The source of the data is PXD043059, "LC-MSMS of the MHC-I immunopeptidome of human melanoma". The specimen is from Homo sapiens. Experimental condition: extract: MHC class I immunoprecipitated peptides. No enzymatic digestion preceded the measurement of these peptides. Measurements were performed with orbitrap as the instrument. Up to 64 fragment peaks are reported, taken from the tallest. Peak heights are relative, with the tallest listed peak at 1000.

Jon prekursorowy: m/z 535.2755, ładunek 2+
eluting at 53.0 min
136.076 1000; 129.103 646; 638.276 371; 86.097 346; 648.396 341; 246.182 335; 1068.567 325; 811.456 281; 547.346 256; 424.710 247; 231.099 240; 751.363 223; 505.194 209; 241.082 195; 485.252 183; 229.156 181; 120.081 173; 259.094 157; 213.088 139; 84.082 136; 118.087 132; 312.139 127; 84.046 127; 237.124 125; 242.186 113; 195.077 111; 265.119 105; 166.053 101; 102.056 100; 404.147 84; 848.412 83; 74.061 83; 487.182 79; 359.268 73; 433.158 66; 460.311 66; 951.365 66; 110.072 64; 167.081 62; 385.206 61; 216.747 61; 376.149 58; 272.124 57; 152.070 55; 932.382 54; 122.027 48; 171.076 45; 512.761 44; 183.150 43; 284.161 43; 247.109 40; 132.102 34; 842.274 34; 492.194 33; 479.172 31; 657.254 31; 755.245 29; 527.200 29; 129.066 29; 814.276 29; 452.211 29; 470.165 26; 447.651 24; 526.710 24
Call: EEYTSTLKV
Reliability: firm, 99%
Calculated monoisotopic mass: 1068.5339 Da
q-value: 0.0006
Species: Homo sapiens
Stretches of unproven order: none
Peak annotations: Y immonium at 136.08, L/I immonium at 86.10, y6 at 648.40, y2 at 246.18, y7 at 811.46, y5 at 547.35, a2 at 231.10, b4-H2O at 505.19, b2-H2O at 241.08, y2-NH3 at 229.16, b2 at 259.09, K-NH3 immonium at 84.08, y1 at 118.09, E-H2O immonium at 84.05, int YT-CO at 237.12, int LK at 242.19, int YT at 265.12, a1 at 102.06, b3-H2O at 404.15, T immonium at 74.06, y3 at 359.27, y4 at 460.31, int YT-H2O at 247.11